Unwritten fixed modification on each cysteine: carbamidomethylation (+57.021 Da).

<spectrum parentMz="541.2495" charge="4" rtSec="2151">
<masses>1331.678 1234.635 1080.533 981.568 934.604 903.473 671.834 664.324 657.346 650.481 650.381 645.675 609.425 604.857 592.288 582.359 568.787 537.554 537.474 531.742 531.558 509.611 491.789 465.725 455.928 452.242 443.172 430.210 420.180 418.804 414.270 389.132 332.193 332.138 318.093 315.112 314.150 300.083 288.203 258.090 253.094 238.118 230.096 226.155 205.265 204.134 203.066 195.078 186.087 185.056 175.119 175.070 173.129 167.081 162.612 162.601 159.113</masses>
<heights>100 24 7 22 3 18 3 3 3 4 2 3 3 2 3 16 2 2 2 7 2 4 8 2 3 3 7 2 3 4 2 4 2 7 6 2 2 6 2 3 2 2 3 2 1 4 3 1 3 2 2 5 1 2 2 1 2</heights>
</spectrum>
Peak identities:
y2 +GK 204.134
y3 +Q 332.193
y8 903.473
y8++ 452.242
y11 +PSF 1234.635
y12 +P 1331.678
b2 +DS 203.066
b3 +D 318.093
b4 +A 389.132
y12-H2O++ 657.346
b2-H2O 185.056
b3-H2O 300.083
a2 175.070
internal GQ 186.087
internal PC-CO 230.096
internal PC 258.090
internal PCG 315.112
internal PCGQ 443.172
What it could be:
* DSDAPCGQPPSFPHSHLQGK [90%]
Theoretical neutral mass: 2160.9647 Da
Bond coverage: 8 of 19
Precursor neutral mass: 2160.969 Da

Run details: Species of origin: Carassius carassius. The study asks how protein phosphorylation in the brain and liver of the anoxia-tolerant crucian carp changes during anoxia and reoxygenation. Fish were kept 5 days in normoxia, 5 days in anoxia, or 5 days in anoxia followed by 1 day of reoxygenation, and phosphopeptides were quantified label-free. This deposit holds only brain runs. Conditions of this sample: material: brain; extract: phosphopeptides (TiO2 enrichment). Enzymatic digestion was performed using trypsin. Acquisition was done on Q Exactive.